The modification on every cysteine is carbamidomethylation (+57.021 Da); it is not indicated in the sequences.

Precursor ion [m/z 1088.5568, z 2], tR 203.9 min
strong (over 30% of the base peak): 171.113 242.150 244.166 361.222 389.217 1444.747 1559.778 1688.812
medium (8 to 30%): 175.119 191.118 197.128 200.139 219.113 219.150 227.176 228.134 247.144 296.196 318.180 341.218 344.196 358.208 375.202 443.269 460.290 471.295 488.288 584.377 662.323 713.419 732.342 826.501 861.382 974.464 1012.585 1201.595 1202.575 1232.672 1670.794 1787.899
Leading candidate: GLAFVQ[Deamidated]DPDGYWIEILNPK [95%]; GLAFVQDPDGYWIEILNPK as its M+1 isotope [5%]
Either deamidation, or the instrument picked a heavier isotope.
Chemical formula: C103H150N22O30 | Error: +4.7 ppm | Order not fixed by the main ion series: G1-L2, P8-D9, G10-Y11, P18-K19
Peak annotations under the best match: 171.11 b2, 191.12 internal AF-CO, 200.14 internal LN-CO, 219.11 internal AF, 219.15 internal FV-CO, 227.18 internal IL, 228.13 internal LN, 242.15 b3, 244.17 y2, 247.14 internal FV, 318.18 internal AFV, 341.22 internal ILN, 358.21 y3, 361.22 a4, 389.22 b4, 460.29 a5, 471.30 y4, 488.29 b5, 584.38 y5, 713.42 y6, 826.50 y7, 1012.59 y8, 1232.67 y10, 1444.75 y12, 1559.78 y13, 1670.79 y14-H2O, 1688.81 y14, 1787.90 y15

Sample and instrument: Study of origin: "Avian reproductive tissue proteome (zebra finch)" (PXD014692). Origin (species): Taeniopygia guttata. Sample conditions: run type: fraction series; extract: RIPA buffer protein extract, SDS-PAGE in-gel tryptic digest. Digest: trypsin. The instrument was Q Exactive, and the fragmentation method was HCD.